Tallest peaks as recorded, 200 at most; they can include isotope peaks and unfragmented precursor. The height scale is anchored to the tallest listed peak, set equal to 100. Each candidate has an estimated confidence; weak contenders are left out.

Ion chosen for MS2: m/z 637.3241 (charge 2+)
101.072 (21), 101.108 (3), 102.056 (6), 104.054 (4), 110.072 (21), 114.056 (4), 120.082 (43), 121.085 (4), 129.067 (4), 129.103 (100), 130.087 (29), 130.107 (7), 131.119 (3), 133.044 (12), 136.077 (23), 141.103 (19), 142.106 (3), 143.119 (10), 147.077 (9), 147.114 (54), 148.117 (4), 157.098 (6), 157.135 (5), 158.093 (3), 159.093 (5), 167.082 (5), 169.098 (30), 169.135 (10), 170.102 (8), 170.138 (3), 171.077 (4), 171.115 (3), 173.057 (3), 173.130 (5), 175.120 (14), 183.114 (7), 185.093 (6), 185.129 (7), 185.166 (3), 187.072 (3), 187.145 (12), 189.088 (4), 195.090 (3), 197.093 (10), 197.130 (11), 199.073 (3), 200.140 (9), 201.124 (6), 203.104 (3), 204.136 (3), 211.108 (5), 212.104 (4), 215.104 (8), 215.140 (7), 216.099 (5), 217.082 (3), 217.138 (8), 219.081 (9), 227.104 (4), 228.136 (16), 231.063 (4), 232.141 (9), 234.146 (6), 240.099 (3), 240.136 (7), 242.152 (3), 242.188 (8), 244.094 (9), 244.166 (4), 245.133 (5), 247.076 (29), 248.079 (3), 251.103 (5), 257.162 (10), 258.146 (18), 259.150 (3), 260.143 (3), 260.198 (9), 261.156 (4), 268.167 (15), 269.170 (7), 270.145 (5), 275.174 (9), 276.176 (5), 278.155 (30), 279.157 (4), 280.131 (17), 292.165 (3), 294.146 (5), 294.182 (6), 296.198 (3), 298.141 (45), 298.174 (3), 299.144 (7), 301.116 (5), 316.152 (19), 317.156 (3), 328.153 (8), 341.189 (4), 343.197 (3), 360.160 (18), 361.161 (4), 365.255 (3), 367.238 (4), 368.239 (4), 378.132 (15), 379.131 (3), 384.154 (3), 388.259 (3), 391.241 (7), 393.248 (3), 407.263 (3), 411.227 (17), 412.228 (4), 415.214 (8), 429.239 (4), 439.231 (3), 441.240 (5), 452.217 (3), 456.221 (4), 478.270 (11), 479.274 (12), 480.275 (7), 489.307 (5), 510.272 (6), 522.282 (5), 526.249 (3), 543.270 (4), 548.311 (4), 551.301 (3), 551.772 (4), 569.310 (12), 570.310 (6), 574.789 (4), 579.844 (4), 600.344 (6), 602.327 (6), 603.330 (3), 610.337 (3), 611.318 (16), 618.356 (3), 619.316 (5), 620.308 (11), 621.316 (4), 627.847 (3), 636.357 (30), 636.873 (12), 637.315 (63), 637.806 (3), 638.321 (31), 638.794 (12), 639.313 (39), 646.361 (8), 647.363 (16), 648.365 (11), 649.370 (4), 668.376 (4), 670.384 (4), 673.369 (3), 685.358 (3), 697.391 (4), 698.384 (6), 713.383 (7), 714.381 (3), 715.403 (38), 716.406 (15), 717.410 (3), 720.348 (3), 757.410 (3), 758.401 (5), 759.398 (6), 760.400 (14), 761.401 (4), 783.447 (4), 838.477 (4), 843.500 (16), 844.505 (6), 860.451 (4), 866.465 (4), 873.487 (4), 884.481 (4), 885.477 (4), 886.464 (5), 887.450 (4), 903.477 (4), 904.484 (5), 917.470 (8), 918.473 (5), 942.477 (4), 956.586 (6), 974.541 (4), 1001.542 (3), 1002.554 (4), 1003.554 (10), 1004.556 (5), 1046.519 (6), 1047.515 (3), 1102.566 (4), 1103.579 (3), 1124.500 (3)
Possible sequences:
  INEGFGLQHMK: near certain
PTMs: none | Elemental formula: C56H88N16O16S | Monoisotopic mass: 1272.6285 Da | Error: +4.0 ppm | Protein's organism: Candida albicans | Precursor neutral mass: 1272.634 Da | Order not fixed by the main ion series: I1-N2, G6-L7
Interpreted peaks: 101.072 [Q immonium], 101.108 [K immonium], 102.056 [E immonium], 104.054 [M immonium], 110.072 [H immonium], 120.082 [F immonium], 121.085 [F immonium M+1], 129.103 [y1-H2O], 130.087 [y1-NH3], 130.107 [y1-H2O M+1], 147.114 [y1], 148.117 [y1 M+1], 200.140 [a2], 211.108 [b2-NH3], 228.136 [b2], 260.143 [y2-H2O], 278.155 [y2], 279.157 [y2 M+1], 415.214 [y3], 526.249 [y4-NH3], 543.270 [y4], 713.383 [y6], 714.381 [y6 M+1], 860.451 [y7], 917.470 [y8], 918.473 [y8 M+1], 1046.519 [y9], 1047.515 [y9 M+1]

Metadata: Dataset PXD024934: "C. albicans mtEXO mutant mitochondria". The analysed material came from Candida albicans. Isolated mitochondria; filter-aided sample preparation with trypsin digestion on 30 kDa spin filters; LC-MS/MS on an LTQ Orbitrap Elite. The sample: material: isolated mitochondria; extract: FASP trypsin digest. Peptides were generated by digestion with trypsin. Run on LTQ Orbitrap Elite, fragmented with HCD.